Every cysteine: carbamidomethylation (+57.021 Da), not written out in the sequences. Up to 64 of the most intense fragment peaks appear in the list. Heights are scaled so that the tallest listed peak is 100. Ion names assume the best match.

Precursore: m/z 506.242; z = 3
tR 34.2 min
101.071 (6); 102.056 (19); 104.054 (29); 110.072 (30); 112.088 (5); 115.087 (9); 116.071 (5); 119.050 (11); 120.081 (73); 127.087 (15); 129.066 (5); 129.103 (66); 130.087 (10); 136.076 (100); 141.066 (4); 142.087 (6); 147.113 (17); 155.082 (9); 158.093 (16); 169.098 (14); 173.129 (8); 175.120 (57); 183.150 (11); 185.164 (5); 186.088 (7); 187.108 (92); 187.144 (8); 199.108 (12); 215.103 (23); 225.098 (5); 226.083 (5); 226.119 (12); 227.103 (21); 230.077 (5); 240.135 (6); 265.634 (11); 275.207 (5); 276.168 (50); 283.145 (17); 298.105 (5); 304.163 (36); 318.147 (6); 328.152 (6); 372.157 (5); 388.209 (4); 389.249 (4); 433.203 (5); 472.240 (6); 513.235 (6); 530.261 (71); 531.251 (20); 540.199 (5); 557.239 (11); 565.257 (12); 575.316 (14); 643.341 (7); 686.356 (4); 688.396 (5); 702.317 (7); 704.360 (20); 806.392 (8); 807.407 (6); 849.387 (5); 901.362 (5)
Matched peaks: y1 = 175.120 | y2 = 304.163 | y3 = 433.203 | y4 = 530.261 | y4^2 = 265.634 | y5 = 643.341 | y6 = 806.392 | b2 = 186.088 | b5 = 557.239 | y4-17 = 513.235 | b3-17 = 298.105 | b5-17 = 540.199 | a2 = 158.093 | int. PGY = 318.147 | imm Q = 101.071 | imm E = 102.056 | imm R-17 = 112.088 | imm Y = 136.076
Possible sequences:
1. ANEQNPGYLPEER: almost certain
Modified residues: none | Calculated mass: 1515.6954 Da | Explained intensity: 35% | Bond coverage: 8 of 12 | Protein match: Exodeoxyribonuclease III (Xth) (HMPREF9195_01815, A0AA87TEE0) | Position in protein: 200-212 | Observed mass: 1515.704 Da

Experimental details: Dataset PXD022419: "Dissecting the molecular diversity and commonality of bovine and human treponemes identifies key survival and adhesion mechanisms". The sample: material: cell pellet. The digesting enzyme was trypsin. Acquired on Q Exactive.